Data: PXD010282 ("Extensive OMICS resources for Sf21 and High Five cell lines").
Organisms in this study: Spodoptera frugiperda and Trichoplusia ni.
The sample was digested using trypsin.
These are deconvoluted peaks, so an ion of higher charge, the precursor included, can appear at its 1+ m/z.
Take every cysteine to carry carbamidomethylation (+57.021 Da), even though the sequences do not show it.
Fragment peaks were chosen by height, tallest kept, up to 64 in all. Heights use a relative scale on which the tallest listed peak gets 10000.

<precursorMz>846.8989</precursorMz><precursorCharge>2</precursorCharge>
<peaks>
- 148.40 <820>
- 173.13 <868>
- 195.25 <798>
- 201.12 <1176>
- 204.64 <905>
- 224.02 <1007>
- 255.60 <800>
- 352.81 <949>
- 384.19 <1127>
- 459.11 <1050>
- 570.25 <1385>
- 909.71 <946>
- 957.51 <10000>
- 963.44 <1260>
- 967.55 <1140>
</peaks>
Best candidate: SLSDM[Oxidation]WPEGATNIQK 60%
Neutral mass: 1691.783 Da
Peak labels: 957.51 is y9 | 570.25 is PEGATN internal | 201.12 is b2 | 173.13 is a2